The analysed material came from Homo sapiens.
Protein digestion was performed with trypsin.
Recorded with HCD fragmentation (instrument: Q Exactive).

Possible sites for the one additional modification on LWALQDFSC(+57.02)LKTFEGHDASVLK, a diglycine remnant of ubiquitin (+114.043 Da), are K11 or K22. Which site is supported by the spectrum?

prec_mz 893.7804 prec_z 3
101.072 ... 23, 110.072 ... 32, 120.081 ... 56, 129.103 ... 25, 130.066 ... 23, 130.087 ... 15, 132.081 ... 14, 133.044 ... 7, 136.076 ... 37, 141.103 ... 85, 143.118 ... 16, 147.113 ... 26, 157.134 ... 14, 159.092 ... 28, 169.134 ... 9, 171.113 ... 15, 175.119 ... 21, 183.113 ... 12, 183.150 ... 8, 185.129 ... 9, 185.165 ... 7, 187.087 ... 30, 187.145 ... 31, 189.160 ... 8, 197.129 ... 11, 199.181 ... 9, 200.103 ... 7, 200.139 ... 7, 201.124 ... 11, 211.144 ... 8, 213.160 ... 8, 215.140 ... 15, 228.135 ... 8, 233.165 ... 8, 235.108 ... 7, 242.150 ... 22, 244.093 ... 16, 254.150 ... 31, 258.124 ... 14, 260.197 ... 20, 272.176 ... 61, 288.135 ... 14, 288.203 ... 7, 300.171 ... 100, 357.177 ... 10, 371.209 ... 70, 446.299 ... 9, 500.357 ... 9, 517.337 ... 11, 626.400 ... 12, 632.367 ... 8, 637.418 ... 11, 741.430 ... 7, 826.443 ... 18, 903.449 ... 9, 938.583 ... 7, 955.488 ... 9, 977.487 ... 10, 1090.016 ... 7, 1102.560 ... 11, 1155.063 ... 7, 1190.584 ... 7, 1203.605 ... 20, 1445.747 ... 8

y1 at 147.113, y2 at 260.197 and y11 at 1203.605: consistent with K11, not with K22. The modified site is K11, giving LWALQDFSC(+57.02)LK(+114.04)TFEGHDASVLK.

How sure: 0.99
Fragment matches:
immonium Q: 101.07
immonium H: 110.07
immonium F: 120.08
y1-H2O: 129.10
y1-NH3: 130.09
immonium C(cam): 133.04
y1: 147.11
int AL-CO: 157.13
immonium W: 159.09
int AL: 185.13
int VL-CO: 185.17
int VL: 213.16
y4-NH3²⁺: 215.14
int FS: 235.11
int LQ: 242.15
int QD: 244.09
int WA: 258.12
y2: 260.20
a2: 272.18
b2: 300.17
int LQD: 357.18
b3: 371.21
y4: 446.30
y5: 517.34
y6: 632.37
y8: 826.44
y15²⁺: 903.45
y9: 955.49
y18-NH3²⁺: 1090.02
y10: 1102.56
y19²⁺: 1155.06
y20²⁺: 1190.58
y11: 1203.61
y12: 1445.75